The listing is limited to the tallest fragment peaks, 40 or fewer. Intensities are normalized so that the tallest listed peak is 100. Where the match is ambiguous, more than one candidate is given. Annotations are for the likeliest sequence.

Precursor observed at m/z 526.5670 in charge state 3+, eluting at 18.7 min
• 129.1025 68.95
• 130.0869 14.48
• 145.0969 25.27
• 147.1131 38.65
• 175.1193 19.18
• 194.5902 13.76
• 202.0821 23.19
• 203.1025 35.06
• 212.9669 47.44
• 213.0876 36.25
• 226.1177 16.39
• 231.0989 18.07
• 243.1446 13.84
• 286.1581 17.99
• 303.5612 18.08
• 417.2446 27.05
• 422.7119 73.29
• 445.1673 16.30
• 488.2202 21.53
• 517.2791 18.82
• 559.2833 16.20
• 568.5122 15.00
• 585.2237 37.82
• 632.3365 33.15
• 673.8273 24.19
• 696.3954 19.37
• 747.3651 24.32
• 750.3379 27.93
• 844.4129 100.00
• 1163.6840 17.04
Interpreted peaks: 147.1131 = y1, 417.2446 = y4, 632.3365 = y6, 747.3651 = y7, 844.4129 = y8, 422.7119 = y8++, 202.0821 = b2, 445.1673 = b4, 129.1025 = y1-H2O, 130.0869 = y1-NH3, 585.2237 = b6-H2O, 213.0876 = int. PD
Peptide candidates:
- NSDQASMPDNTAAQK (99%)
PTMs: none
Formula: C61H100N20O27S
Monoisotopic mass: 1576.6787 Da
Share of listed intensity explained: 56%
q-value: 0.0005
Protein match: Myosin-9 (MYH9, F1MQ37)
Location: 359-373
Protein's organism: Bos taurus
Observed mass: 1576.679 Da
Residues whose order the peaks leave open: N1-S2, D3-Q4, A5-M7, N10-T11, A12-Q14

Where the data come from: The sample was prepared from Bos taurus. The sample: strain: German Holstein; material: kidney cortex and medulla; medium: total mixed ration, 15% crude protein. Protease for the digest: trypsin. Run on Q Exactive HF.